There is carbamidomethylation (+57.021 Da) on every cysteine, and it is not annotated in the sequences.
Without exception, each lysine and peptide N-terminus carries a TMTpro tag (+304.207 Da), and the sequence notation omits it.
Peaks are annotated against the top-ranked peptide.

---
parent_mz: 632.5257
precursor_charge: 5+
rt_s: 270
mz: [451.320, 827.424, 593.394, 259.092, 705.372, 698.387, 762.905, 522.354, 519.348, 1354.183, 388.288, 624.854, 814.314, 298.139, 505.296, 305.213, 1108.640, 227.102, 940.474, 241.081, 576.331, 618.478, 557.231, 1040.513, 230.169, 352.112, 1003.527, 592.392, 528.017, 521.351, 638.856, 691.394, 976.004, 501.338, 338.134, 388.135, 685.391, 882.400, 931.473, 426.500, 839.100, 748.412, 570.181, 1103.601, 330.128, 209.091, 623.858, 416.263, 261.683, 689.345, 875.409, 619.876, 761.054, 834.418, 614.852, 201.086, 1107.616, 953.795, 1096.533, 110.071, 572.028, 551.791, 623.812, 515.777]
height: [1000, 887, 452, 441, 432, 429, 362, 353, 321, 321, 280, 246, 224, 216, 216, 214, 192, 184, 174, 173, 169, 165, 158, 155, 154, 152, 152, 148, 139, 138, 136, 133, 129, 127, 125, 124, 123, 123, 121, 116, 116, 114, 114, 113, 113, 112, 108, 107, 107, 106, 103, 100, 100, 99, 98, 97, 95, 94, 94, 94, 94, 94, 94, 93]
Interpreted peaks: int AE (201.086), int EP-H2O (209.091), int EP (227.102), int EE-H2O (241.081), int EE (259.092), y(2)(2+) (261.683), int PEA (298.139), cleaved tag (305.213), int AEE (330.128), int EEE (388.135), y(1) (451.320), b(2) (505.296), y(2) (522.354), b(3) (576.331), y(3) (593.394), b(6)-H2O(2+) (624.854), int EEK (691.394), b(7)(2+) (698.387), b(4) (705.372), b(8)(2+) (762.905), b(9)(2+) (827.424), b(5) (834.418), b(11)-H2O(2+) (931.473), b(11)(2+) (940.474), b(12)(2+) (976.004), b(13)(2+) (1040.513), b(14)-NH3(2+) (1096.533), y(19)-H2O(2+) (1354.183)
Peptide: EAAEEKEEEPEAEEEEVAAK (prob. 99%)
Modified residues: only the fixed ones
Error: -1.6 ppm
Cleavages seen: 13 of 19
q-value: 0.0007
Protein: Neurofilament medium polypeptide (NEFM, P07197)
Protein's organism: Homo sapiens
Observed mass: 3157.592 Da
Order not fixed by the main ion series: E1-A2, K6-E7, P10-E11, E14-V17

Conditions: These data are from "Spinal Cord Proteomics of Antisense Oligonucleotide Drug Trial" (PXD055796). Organism of origin: Homo sapiens. Recorded for this sample: run type: fraction series; material: spinal cord tissue; extract: high-pH reversed-phase peptide fraction; fraction: 23. The proteins were cleaved with trypsin. Instrument and fragmentation method: Orbitrap Astral, HCD.